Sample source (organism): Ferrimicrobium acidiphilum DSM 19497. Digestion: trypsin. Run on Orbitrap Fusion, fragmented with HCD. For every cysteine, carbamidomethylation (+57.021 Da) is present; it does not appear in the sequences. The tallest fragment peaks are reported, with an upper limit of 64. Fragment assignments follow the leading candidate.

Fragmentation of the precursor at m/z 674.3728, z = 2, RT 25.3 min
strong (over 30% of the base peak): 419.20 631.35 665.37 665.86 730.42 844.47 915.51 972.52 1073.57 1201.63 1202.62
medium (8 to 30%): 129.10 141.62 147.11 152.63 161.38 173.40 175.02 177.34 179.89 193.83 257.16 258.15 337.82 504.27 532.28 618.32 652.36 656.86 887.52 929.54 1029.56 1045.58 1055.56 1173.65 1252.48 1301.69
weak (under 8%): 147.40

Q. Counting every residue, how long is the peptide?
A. 12 residues.

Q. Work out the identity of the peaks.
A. 665.86 = parent-NH3²⁺ | 665.37 = parent-H2O²⁺ | 1073.57 = b10 | 631.35 = b5 | 730.42 = b6 | 972.52 = b9 | 844.47 = b7 | 1201.63 = b11 | 419.20 = b3 | 915.51 = b8 | 129.10 = y1-H2O | 147.11 = y1 | 929.54 = y9 | 618.32 = y6 | 257.16 = y2-H2O | 258.15 = y2-NH3 | 1055.56 = b10-H2O | 504.27 = y5 | 532.28 = b4

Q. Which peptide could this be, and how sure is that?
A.
  RFDIVVNAGTQK, probability 99%

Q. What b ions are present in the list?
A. b3, b4, b5, b6, b7, b8, b9, b10 and b11.

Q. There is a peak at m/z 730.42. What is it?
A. m/z 730.42 is due to b6, that is, the first 6 residues (RFDIVV), charge 1+.